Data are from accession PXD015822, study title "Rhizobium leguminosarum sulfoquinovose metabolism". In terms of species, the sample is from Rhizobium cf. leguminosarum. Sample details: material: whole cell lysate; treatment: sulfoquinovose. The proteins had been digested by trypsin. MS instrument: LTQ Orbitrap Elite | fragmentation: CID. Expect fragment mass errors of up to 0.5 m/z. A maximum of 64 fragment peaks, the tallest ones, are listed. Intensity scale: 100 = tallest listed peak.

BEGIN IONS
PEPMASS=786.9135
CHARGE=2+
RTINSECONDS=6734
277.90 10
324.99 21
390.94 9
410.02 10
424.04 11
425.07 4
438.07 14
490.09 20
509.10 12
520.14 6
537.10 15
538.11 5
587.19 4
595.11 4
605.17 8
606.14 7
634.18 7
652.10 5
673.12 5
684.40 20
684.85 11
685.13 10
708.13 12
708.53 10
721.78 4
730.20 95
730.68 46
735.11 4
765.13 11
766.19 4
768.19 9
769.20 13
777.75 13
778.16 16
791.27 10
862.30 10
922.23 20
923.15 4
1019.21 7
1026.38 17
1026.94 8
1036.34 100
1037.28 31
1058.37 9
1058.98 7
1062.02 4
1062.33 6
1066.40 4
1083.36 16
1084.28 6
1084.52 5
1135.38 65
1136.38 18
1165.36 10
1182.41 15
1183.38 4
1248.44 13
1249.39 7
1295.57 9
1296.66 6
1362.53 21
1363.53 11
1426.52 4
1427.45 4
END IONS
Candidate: LPNLVNMWDVIMK, very high, 99%
Modifications: none
Formula: C72H117N17O18S2
Calculated mass: 1571.8204 Da
Mass error: -5.0 ppm
Cleavages seen: 12 of 12
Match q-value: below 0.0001
Measured neutral mass: 1571.812 Da
Stretches of unproven order: none
Fragment annotation: {"y2": 277.90, "b3": 324.99, "y3": 390.94, "a4": 410.02, "b4": 438.07, "y4": 490.09, "a5": 509.10, "b5-NH3": 520.14, "b5": 537.10, "b5 M+1": 538.11, "y5-H2O": 587.19, "y5": 605.17, "b6-NH3": 634.18, "y12^2": 730.20, "b7-NH3": 765.13, "b7-NH3 M+1": 766.19, "prec-H2O^2": 777.75, "y6": 791.27, "y7": 922.23, "y7 M+1": 923.15, "y8-NH3": 1019.21, "y8": 1036.34, "y8 M+1": 1037.28, "b9-NH3": 1066.40, "b9": 1083.36, "b9 M+1": 1084.28, "y9": 1135.38, "y9 M+1": 1136.38, "b10-NH3": 1165.36, "b10": 1182.41, "b10 M+1": 1183.38, "y10": 1248.44, "y10 M+1": 1249.39, "b11": 1295.57, "b11 M+1": 1296.66, "y11": 1362.53, "y11 M+1": 1363.53, "b12": 1426.52, "b12 M+1": 1427.45}